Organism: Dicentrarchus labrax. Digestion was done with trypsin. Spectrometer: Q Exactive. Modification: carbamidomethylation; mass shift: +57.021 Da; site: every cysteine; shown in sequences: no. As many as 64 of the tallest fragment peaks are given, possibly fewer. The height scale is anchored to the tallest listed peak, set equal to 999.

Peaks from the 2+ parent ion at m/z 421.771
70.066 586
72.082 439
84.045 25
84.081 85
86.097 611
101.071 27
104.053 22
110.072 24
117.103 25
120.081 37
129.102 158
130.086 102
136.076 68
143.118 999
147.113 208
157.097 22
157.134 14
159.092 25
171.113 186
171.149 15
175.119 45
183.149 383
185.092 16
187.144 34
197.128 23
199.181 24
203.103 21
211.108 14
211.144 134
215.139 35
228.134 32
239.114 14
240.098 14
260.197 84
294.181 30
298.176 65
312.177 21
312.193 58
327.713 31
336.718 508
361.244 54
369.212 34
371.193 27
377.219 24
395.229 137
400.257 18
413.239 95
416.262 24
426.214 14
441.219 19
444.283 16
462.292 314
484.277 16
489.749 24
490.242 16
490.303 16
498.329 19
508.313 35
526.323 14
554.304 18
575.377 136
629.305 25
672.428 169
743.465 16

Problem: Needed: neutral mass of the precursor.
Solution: Using (m/z − 1.00728) × 2, the mass is 841.527 Da.

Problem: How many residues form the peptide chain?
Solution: A total of 8 residues.

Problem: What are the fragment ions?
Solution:
- 70.066: imm. P
- 84.081: imm. K-17
- 86.097: imm. L/I
- 129.102: y1-18
- 130.086: y1-17
- 143.118: a2
- 147.113: y1
- 171.113: b2
- 183.149: int LP-28
- 185.092: int TT-18
- 187.144: int IT-28
- 197.128: int IT-18
- 203.103: int TT
- 211.144: int LP
- 215.139: int IT
- 260.197: y2
- 294.181: int PIT-18
- 312.193: int PIT
- 327.713: y6-18^2+
- 336.718: y6^2+
- 361.244: y3
- 413.239: int PITT
- 444.283: y4-18
- 462.292: y4
- 526.323: int PITTI
- 575.377: y5
- 672.428: y6

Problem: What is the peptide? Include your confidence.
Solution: GLPITTIK
Confidence: 0.99

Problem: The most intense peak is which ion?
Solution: m/z 143.118 is assigned as a2, that is, the first 2 residues (GL), charge 1+, minus CO.

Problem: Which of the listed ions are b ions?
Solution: b2.